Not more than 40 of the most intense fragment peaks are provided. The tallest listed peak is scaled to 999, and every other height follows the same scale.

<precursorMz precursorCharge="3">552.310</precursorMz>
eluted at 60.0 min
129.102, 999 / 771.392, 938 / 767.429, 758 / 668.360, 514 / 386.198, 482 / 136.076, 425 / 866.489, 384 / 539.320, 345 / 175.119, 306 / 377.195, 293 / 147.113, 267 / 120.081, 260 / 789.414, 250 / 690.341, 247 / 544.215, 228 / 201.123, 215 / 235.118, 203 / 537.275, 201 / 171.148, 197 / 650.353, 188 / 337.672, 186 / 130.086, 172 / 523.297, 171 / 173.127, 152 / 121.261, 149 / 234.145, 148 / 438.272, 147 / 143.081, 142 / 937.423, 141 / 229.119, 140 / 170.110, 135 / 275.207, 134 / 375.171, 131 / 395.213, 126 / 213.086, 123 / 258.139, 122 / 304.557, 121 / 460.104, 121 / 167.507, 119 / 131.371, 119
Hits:
* MDKTITVVVETYKK, probability 99%
Mods: none | Formula: C74H127N17O23S | Theoretical neutral mass: 1653.9011 Da | Explained intensity: 53% | Backbone bonds with an ion: 9 of 13 | Protein match: Small ribosomal subunit protein uS17 (rpsQ, A0ABM5M414) | Organism: Bacillus atrophaeus | Measured neutral mass: 1653.908 Da | Stretches of unproven order: M1-K3, T4-T6
Annotation: y1-18 = 129.102, y6 = 767.429, y5 = 668.360, imm Y = 136.076, y7 = 866.489, y4 = 539.320, y1 = 147.113, b7 = 789.414, b6 = 690.341, internal-TV = 201.123, y5-18 = 650.353, y1-17 = 130.086, internal-TV-28 = 173.127, y3 = 438.272, internal-VE = 229.119, y2 = 275.207, b3 = 375.171, b7^2 = 395.213

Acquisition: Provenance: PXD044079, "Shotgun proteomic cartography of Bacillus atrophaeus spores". Sampled organism(s): Bacillus atrophaeus ATCC 9372. Sample conditions: strain: ATCC 9372; material: spores; extract: SDS-PAGE single band, trypsin digest. The protease here was trypsin. Acquisition instrument: Q Exactive HF.